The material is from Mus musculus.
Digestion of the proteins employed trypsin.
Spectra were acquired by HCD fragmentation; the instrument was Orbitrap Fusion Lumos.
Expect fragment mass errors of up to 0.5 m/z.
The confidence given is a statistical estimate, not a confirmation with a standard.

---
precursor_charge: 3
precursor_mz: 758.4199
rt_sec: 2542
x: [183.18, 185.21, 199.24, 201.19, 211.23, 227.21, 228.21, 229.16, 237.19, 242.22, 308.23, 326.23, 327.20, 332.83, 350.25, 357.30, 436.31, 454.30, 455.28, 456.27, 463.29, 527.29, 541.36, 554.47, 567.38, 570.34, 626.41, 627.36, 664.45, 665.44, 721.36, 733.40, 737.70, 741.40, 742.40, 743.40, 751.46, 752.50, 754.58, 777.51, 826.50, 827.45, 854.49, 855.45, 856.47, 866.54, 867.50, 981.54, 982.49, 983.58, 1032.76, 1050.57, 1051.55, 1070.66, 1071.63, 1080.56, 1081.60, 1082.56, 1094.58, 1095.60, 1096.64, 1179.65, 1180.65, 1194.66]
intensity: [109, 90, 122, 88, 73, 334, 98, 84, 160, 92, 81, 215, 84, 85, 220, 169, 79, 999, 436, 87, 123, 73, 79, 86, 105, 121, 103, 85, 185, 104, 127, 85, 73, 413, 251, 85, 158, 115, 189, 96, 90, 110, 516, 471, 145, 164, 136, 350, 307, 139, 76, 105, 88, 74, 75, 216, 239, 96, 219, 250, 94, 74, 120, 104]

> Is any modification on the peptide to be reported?
No.

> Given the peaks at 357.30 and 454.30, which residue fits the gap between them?
The residue mass of proline (P) is 97.05, which matches the gap of 97.00.

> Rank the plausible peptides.
VHLLYDLPEVIDDSPLPPLK
P(correct): 0.99

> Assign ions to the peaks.
357.30 → y3
454.30 → y4
567.38 → y5
664.45 → y6
332.83 → y6++
751.46 → y7
866.54 → y8
981.54 → y9
1094.58 → y10
237.19 → b2
350.25 → b3
463.29 → b4
626.41 → b5
741.40 → b6
854.49 → b7
1080.56 → b9
1179.65 → b10
242.22 → y2-H2O
436.31 → y4-H2O
826.50 → a7
665.44 → y6 isotope
742.40 → b6 isotope